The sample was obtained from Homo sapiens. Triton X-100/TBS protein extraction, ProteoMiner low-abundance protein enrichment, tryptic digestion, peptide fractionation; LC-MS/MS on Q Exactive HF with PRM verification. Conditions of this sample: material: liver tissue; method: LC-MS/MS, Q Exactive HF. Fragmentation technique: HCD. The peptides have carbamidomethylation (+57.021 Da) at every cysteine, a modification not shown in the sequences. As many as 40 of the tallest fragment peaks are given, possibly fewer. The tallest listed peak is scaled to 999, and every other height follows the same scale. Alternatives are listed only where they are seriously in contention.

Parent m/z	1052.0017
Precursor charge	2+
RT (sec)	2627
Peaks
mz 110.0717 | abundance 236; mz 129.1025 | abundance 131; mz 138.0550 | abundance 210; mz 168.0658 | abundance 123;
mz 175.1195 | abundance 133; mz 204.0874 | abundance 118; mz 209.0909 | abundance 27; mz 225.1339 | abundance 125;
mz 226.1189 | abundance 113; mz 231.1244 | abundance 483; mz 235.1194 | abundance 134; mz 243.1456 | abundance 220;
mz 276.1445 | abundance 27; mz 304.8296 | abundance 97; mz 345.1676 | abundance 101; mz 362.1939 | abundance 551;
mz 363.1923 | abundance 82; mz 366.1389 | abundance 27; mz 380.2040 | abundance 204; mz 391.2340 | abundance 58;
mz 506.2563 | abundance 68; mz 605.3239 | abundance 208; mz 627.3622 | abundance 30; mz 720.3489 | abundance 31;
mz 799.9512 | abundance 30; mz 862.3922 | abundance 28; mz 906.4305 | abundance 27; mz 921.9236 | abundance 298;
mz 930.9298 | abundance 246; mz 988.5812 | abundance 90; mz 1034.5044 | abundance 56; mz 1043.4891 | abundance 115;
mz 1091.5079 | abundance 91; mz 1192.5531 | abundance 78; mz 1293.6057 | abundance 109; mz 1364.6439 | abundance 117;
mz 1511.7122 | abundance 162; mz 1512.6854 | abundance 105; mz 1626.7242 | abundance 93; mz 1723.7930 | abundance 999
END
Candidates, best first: {"NKHPDFATTGQWDVTTER": "99%"}
Mods: none | Bond coverage: 13 of 17 | Measured neutral mass: 2101.989 Da | Residues whose order the peaks leave open: N1-K2, G10-Q11, T15-E17
Marked peaks: 175.1195 y1 | 506.2563 y4 | 605.3239 y5 | 720.3489 y6 | 906.4305 y7 | 1091.5079 y9 | 1192.5531 y10 | 1293.6057 y11 | 1364.6439 y12 | 1511.7122 y13 | 1626.7242 y14 | 1723.7930 y15 | 862.3922 y15^2 | 930.9298 y16^2 | 243.1456 b2 | 380.2040 b3 | 921.9236 y16-H2O^2 | 225.1339 b2-H2O | 226.1189 b2-NH3 | 362.1939 b3-H2O | 1043.4891 precursor-NH3^2 | 235.1194 internal HP | 110.0717 imm(H)